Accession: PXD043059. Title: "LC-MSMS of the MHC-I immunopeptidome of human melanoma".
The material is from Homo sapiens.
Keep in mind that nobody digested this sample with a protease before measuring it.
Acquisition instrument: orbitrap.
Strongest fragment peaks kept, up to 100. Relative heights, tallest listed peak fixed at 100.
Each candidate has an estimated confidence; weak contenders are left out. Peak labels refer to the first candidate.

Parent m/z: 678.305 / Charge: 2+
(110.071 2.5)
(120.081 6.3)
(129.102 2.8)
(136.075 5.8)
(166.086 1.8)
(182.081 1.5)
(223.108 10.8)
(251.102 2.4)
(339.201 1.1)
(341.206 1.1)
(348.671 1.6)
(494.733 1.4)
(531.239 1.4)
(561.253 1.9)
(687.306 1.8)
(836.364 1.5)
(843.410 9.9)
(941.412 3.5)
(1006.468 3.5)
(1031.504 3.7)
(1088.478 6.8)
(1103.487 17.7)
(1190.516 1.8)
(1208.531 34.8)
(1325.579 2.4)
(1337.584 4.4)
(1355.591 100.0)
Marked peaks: 1355.591: parent, 1103.487: b8, 223.108: a2, 843.410: y6, 1088.478: y8-NH3, 120.081: imm F, 136.075: imm Y, 941.412: y7-NH3, 251.102: b2, 166.086: y1, 687.306: y5, 1190.516: b9, 494.733: b7²⁺
Ranking:
#1 SYFDRYRDSF - 99%
Mods: none | Elemental formula: C62H82N16O19 | Intensity explained: 73% | Bonds covered: 6 of 9 | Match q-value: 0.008 | Protein match: Nuclear receptor coactivator 5 (NCOA5, Q9HCD5) | Position in protein: 143-152 | Taxon: Homo sapiens | Neutral mass: 1354.595 Da